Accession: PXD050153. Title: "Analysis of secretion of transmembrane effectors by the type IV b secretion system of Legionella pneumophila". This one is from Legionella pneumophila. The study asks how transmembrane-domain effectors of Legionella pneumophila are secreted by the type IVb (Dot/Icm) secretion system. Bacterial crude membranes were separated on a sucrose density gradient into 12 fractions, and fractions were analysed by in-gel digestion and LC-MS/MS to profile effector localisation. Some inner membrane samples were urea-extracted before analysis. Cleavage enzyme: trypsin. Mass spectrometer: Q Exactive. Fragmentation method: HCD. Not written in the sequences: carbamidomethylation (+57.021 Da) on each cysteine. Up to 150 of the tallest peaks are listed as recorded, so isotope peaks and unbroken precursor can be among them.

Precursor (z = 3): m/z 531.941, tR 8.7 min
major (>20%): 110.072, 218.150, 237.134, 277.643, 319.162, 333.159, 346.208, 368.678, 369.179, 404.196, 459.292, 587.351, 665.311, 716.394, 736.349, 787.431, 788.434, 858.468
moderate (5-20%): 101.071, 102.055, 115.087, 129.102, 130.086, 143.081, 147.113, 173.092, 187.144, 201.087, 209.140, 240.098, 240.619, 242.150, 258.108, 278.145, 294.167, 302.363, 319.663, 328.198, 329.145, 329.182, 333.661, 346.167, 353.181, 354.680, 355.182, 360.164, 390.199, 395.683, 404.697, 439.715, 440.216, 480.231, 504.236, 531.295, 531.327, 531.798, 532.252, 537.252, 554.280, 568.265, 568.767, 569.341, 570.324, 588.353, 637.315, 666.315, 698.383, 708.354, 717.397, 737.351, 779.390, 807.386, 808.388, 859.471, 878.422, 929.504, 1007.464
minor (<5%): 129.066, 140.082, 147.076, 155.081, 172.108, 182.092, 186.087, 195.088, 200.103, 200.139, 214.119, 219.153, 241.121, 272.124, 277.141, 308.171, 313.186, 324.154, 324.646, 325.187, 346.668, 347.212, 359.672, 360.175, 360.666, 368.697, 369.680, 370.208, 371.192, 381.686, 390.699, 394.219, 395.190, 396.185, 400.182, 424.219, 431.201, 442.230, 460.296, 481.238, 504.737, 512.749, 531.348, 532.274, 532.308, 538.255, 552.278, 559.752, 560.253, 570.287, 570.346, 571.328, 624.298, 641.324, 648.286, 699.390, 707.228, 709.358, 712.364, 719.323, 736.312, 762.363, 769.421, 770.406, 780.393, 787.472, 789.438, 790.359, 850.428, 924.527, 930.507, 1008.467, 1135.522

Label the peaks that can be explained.
y1 +K	147.113
y2 +A	218.150
y3 +Q	346.208
y4 +I	459.292
y5 +Q	587.351
y6 +E	716.394
y7 +A	787.431
y7^2+	394.219
y8 +A	858.468
y9 +A	929.504
b2 +HR	294.167
b4 +AD	480.231
b4^2+	240.619
b5 +G	537.252
b6 +Q	665.311
b6^2+	333.159
b7 +A	736.349
b7^2+	368.678
b8 +A	807.386
b8^2+	404.196
b9 +A	878.422
b9^2+	439.715
b10 +E	1007.464
b10^2+	504.236
b11 +Q	1135.522
b11^2+	568.265
y1-H2O	129.102
y1-NH3	130.086
y2-H2O	200.139
y3-H2O	328.198
y3-NH3	329.182
y5-NH3	570.324
y6-H2O	698.383
y7-H2O	769.421
y7-NH3	770.406
b2-NH3	277.141
b6-NH3	648.286
b6-H2O^2+	324.154
b6-NH3^2+	324.646
b7-NH3	719.323
b7-H2O^2+	359.672
b7-NH3^2+	360.164
b8-NH3	790.359
b8-H2O^2+	395.190
b8-NH3^2+	395.683
b9-NH3^2+	431.201
b11-NH3^2+	559.752
a6	637.315
a7	708.354
a8	779.390
a9	850.428
int AA-CO	115.087
int AA	143.081
int QA-CO	172.108
int AE-CO	173.092
int GQ	186.087
int QA	200.103
int AE	201.087
int AAA	214.119
int EQ-H2O	240.098
int QI	242.150
int EQ	258.108
int AAE	272.124
int IQA	313.186
int AEQ	329.145
int EQI-H2O	353.181
int QIQ	370.208
int EQI	371.192
int AAEQ	400.182
int AEQI	442.230
immonium Q	101.071
immonium E	102.055
immonium H	110.072
y2 M+1	219.153
b4^2+ M+1	241.121
b6^2+ M+1	333.661
y3 M+1	347.212
b7-H2O^2+ M+1	360.175
b7-NH3^2+ M+1	360.666
b7^2+ M+1	369.179
b7^2+ M+2	369.680
b8-NH3^2+ M+1	396.185
b8^2+ M+1	404.697
b9^2+ M+1	440.216
y4 M+1	460.296
b4 M+1	481.238
b10^2+ M+1	504.737
b5 M+1	538.255
b11-NH3^2+ M+1	560.253
b11^2+ M+1	568.767
y5-NH3 M+1	571.328
y5 M+1	588.353
b6 M+1	666.315
y6-H2O M+1	699.390
a7 M+1	709.358
y6 M+1	717.397
b7 M+1	737.351
a8 M+1	780.393
y7 M+1	788.434
y7 M+2	789.438
b8 M+1	808.388
y8 M+1	859.471
y9 M+1	930.507
b10 M+1	1008.467

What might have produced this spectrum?
HRADGQAAAEQIQAK
Match confidence: 0.99

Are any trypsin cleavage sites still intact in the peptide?
1 missed, following R2.

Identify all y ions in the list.
y1, y2, y3, y4, y5, y6, y7, y8 and y9.

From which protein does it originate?
Protein HflC (hflC, A0A2S6FBK2), residues 204 to 218 (shared; other genes: 1).